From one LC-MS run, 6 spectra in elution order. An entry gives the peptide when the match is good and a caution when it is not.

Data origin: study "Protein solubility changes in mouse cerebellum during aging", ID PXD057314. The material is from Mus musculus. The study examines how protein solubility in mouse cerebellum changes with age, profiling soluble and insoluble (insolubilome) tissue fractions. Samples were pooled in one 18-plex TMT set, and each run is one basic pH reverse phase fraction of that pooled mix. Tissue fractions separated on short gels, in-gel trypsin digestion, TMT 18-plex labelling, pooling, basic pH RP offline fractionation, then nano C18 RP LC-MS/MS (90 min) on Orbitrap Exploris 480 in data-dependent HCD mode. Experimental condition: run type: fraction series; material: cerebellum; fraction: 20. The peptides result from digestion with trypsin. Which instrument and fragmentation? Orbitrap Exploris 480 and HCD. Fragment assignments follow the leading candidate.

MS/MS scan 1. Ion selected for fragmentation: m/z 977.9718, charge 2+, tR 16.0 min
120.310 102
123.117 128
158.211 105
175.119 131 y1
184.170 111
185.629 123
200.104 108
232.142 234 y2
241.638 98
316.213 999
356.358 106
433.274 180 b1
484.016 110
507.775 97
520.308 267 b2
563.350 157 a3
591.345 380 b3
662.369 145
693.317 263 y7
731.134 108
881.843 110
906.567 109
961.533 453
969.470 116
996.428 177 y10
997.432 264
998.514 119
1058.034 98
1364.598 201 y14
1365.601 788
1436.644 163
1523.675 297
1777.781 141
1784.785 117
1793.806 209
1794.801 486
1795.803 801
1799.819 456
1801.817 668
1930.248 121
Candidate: (tmtpro)-QSAPAAESSESTSGEGR (confidence 90%)
Precursor mass error: +4.6 ppm
Share of listed intensity explained: 20%
Backbone bonds with an ion: 7 of 16

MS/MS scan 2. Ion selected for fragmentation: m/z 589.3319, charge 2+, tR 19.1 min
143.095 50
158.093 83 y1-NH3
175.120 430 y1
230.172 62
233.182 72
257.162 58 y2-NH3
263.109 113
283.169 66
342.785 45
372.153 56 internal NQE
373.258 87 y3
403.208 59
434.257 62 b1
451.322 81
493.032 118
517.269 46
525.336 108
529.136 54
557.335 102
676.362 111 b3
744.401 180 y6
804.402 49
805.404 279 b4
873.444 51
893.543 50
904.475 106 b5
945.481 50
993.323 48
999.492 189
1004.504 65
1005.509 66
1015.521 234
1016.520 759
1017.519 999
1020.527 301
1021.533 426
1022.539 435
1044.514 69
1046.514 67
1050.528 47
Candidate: (tmtpro)-ENQEVVR (confidence 65%)

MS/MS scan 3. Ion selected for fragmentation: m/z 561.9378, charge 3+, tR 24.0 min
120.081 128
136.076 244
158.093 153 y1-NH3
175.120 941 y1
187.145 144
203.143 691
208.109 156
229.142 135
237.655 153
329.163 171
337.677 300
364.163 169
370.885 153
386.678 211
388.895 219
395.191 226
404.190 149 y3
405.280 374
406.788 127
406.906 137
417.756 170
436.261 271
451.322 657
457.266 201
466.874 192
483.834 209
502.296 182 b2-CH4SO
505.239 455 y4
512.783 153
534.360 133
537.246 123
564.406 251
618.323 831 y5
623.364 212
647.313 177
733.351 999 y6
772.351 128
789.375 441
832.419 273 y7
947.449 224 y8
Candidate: (tmtpro)-M(ox)NNGDVDLTNDR (confidence 95%)
Precursor mass error: +3.6 ppm
Share of listed intensity explained: 37%
Backbone bonds with an ion: 7 of 11

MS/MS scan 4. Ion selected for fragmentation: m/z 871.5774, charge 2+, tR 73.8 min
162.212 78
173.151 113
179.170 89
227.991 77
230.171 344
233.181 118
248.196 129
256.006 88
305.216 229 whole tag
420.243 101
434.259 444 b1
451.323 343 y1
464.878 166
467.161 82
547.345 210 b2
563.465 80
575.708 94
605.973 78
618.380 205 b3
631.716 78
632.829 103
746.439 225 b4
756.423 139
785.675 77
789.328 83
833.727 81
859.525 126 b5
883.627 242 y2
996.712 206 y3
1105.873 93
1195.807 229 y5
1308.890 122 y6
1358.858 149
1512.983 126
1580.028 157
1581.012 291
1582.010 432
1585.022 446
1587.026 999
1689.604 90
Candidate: (tmtpro)-EIAQLK(tmtpro)K(tmtpro) (confidence 90%)
Precursor mass error: +6.8 ppm
Share of listed intensity explained: 34%
Backbone bonds with an ion: 6 of 6

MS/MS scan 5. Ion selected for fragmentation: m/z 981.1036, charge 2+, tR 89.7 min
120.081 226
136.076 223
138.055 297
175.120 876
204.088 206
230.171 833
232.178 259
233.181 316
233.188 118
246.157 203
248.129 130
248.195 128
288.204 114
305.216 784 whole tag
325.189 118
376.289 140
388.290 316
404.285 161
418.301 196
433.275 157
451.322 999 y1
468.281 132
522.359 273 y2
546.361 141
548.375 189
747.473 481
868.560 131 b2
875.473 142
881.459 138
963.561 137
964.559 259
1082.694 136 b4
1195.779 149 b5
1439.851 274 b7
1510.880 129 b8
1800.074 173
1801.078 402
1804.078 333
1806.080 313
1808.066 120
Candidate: (tmtpro)-MK(tmtpro)TIIEDAK(tmtpro) (confidence 75%)

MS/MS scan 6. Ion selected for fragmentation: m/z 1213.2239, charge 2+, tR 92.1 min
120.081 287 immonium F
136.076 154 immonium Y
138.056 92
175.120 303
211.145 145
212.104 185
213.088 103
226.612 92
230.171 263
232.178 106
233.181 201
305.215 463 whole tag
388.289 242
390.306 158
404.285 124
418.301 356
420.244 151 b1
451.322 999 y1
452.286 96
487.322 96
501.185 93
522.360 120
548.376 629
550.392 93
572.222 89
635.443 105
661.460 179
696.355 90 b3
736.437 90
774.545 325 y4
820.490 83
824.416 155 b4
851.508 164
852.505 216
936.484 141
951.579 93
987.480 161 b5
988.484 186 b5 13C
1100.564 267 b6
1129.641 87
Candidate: (tmtpro)-DFEQYLPLVIEPLIK(tmtpro) (confidence 80%)